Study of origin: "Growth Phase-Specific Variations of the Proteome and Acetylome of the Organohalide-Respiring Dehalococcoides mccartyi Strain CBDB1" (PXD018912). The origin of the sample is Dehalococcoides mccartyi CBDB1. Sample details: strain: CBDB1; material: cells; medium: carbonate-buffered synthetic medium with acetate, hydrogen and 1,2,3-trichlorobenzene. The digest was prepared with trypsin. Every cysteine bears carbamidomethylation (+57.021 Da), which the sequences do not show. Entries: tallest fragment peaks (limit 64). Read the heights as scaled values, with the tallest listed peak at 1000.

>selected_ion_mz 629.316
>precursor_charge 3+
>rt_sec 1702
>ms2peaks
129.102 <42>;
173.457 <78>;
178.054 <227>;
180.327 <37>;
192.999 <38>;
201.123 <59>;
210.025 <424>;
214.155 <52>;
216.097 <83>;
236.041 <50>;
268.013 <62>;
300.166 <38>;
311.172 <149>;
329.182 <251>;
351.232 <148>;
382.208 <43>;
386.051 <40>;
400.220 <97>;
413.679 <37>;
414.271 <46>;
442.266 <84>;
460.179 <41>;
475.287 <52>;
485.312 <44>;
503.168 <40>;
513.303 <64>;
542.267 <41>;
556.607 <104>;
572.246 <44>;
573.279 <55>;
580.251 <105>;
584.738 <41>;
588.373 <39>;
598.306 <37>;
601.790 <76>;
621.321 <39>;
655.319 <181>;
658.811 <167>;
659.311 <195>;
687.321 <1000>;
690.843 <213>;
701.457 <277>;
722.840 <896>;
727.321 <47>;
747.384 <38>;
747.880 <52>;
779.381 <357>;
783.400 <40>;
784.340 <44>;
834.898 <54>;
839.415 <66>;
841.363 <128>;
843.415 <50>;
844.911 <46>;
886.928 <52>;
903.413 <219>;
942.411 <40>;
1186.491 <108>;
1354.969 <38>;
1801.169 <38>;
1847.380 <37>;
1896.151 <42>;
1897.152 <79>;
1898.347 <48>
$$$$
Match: LSQIAGGGGGGKPNM(ox)AQGGGR
Confidence: probable
Formula: C75H128N28O27S
Share of listed intensity explained: 61%
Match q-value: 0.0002
Peak annotations: 687.321 = y16 2+ | 722.840 = y17 2+ | 779.381 = y18 2+ | 329.182 = b3 | 903.413 = y9 | 690.843 = y17-CH4SO 2+ | 659.311 = y15 2+ iso1 | 655.319 = y16-CH4SO 2+ | 658.811 = y15 2+ | 311.172 = b3-H2O | 400.220 = internal SQIA | 442.266 = b4 | 216.097 = internal SQ | 601.790 = y13 2+ | 839.415 = y9-CH4SO | 513.303 = b5 | 201.123 = b2 | 573.279 = y12 2+ | 834.898 = y19-NH3 2+ | 747.880 = y18-CH4SO 2+ iso1 | 886.928 = y20 2+ | 843.415 = y19 2+ | 414.271 = a4 | 485.312 = a5 | 300.166 = internal GGGK | 747.384 = y18-CH4SO 2+